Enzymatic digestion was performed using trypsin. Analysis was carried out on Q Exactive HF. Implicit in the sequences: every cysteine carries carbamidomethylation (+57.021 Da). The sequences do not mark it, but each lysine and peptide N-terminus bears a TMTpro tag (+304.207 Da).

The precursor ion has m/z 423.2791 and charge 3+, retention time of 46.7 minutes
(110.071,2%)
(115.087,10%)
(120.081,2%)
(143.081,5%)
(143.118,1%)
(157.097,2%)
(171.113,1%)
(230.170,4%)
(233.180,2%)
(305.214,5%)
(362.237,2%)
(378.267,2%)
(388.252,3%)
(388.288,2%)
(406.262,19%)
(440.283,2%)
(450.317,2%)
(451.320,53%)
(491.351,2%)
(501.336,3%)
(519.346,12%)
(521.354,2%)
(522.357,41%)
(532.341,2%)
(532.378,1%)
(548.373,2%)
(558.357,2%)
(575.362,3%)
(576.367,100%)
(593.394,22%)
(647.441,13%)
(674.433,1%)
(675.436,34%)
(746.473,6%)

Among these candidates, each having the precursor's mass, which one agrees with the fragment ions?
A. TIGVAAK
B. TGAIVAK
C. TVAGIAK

A. Looking at matched b and y ions, we get 8 for A, 4 for B and 5 for C.

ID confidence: firm
Marked peaks: y1 = 451.320; y2 = 522.357; y3 = 593.394; b1 = 406.262; b2 = 519.346; b3 = 576.367; b4 = 675.436; b5 = 746.473; b2-H2O = 501.336; b3-H2O = 558.357; a1 = 378.267; a2 = 491.351; a3 = 548.373; a4 = 647.441; AA-CO internal = 115.087; AA internal = 143.081; IG-CO internal = 143.118; GV internal = 157.097; IG internal = 171.113; tag ion = 305.214